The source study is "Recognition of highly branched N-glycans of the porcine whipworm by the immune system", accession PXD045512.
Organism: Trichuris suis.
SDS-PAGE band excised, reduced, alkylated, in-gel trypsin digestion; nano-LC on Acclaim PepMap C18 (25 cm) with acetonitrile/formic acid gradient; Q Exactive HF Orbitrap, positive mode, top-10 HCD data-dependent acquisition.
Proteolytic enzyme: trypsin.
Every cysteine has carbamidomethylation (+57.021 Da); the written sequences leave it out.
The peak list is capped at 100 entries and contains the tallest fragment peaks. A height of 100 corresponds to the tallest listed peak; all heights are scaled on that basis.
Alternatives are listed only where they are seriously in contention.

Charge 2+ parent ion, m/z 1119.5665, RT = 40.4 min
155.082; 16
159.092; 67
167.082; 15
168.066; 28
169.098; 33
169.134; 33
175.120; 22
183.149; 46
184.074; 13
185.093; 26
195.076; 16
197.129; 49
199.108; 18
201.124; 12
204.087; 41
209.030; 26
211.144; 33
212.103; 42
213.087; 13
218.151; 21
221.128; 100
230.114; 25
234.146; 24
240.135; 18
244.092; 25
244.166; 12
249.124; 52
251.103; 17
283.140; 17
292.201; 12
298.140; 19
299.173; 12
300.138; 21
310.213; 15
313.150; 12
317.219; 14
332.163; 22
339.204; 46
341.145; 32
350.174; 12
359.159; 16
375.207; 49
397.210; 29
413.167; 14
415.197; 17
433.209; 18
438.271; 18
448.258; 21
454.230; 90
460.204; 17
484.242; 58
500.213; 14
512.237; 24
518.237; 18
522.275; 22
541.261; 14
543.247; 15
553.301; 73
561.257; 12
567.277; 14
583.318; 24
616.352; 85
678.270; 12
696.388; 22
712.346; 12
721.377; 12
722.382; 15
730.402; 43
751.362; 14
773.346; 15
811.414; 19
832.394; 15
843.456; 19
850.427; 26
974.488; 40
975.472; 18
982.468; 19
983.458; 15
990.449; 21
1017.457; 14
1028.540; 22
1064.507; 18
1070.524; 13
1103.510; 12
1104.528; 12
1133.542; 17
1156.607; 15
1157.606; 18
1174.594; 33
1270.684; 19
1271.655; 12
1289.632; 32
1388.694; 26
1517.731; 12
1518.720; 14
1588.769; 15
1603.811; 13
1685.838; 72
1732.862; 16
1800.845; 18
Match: VPIQDPAEVDSIYDLVSYSK
Assignment confidence: high
PTMs: none
Chemical formula: C101H156N22O35
Theoretical neutral mass: 2237.1103 Da
Explained intensity: 40%
Bond coverage: 16 of 19
Neutral mass: 2237.118 Da
Peptide ends: one end was not made by the enzyme
Stretches of unproven order: V1-P2, S11-I12, S19-K20
Fragment annotation:
y(2)	234.15
y(3)	397.21
y(4)	484.24
y(5)	583.32
y(6)	696.39
y(7)	811.41
y(8)	974.49
y(10)	1174.59
y(11)	1289.63
y(12)	1388.69
y(13)	1517.73
y(14)	1588.77
y(15)	1685.84
y(16)	1800.85
b(2)	197.13
b(3)	310.21
b(4)	438.27
b(5)	553.30
b(7)	721.38
b(8)	850.43
b(10)	1064.51
y(9)-NH3	1070.52
y(10)-H2O	1156.61
b(3)-H2O	292.20
b(11)-H2O	1133.54
a(2)	169.13
int. PAE	298.14
int. VSY-H2O	332.16
int. PIQ	339.20
int. QDP	341.15
int. VSY	350.17
int. DPAE	413.17
int. PIQD	454.23
int. PAEVD	512.24
y(10)-H2O iso1	1157.61